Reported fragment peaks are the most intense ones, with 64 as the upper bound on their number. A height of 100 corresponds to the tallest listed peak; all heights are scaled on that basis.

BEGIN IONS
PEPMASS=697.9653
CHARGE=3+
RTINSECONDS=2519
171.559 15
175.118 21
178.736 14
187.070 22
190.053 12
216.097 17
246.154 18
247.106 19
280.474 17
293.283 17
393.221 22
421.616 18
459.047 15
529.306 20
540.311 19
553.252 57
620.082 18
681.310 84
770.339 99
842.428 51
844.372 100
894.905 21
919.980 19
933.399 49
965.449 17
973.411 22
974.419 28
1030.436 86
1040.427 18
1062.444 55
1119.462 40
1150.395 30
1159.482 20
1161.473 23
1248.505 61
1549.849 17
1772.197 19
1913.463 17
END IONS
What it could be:
  (+57.02)-SGGRPEEYEGEYQC(+57.02)FAR, 0.45
  SGGRPEE(+57.02)YEGEYQC(+57.02)FAR, 0.10
  SGGRPE(+57.02)EYEGEYQC(+57.02)FAR, 0.05
  none of these, 0.40
The peaks do not settle the modification site.
Fragment annotation for the leading candidate: y1 (175.118) | internal EG (187.070) | y2 (246.154) | y3 (393.221) | y4 (553.252) | y5 (681.310) | b7 (770.339) | y6 (844.372) | b8 (933.399) | y7 (973.411) | y16²⁺ (974.419) | y8 (1030.436) | b9 (1062.444) | b10 (1119.462) | y9 (1159.482) | b11 (1248.505)

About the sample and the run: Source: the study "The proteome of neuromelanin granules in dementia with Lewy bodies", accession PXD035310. The material is from Homo sapiens. The sample was digested using trypsin. Acquisition: HCD on Orbitrap Fusion Lumos.